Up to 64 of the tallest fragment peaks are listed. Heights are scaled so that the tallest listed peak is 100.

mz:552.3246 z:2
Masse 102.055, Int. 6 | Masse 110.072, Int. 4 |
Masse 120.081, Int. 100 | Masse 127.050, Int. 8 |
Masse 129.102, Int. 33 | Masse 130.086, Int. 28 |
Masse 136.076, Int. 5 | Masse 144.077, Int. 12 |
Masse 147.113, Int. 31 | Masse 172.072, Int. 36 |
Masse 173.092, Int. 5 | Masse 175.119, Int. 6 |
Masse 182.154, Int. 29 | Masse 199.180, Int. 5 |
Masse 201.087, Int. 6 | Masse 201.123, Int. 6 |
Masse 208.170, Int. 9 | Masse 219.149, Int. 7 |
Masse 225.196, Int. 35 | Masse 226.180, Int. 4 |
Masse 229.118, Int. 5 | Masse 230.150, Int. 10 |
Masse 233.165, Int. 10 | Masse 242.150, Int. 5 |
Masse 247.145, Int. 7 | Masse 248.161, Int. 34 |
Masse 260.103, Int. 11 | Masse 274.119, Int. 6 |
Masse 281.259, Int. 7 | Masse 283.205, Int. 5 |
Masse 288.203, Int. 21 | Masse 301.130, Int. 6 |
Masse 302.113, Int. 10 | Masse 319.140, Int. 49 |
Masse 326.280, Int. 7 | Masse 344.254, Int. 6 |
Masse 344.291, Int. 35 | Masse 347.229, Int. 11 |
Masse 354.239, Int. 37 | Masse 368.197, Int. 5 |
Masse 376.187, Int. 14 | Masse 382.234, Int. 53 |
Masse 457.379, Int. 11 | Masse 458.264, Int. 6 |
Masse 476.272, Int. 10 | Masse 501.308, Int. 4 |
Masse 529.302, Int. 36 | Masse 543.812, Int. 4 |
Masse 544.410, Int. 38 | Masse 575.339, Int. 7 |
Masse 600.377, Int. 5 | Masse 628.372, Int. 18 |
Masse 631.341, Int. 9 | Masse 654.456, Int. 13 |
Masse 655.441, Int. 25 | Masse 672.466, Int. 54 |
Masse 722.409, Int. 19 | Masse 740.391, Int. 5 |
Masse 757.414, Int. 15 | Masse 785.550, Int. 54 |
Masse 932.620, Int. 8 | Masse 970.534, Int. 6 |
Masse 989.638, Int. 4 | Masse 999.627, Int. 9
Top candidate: KLSAEVESLK (fairly confident)
Formula: C48H86N12O17 | Calculated mass: 1102.6234 Da | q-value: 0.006 | Protein's organism: Homo sapiens | Precursor neutral mass: 1102.635 Da
Assignments: 147.113 (y1) | 347.229 (y3) | 476.272 (y4) | 575.339 (y5) | 529.302 (b5) | 628.372 (b6) | 757.414 (b7) | 129.102 (y1-H2O) | 130.086 (y1-NH3) | 458.264 (y4-H2O) | 740.391 (b7-NH3) | 600.377 (a6) | 543.812 (precursor-NH3 2+) | 102.055 (imm(E))

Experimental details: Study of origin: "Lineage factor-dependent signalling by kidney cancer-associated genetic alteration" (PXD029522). Sample species: Homo sapiens. Sample conditions: material: cells; health: clear cell renal cell carcinoma; treatment: anti-PAX8 pull-down. Proteins were proteolysed with trypsin. Recorded with HCD fragmentation (instrument: Q Exactive).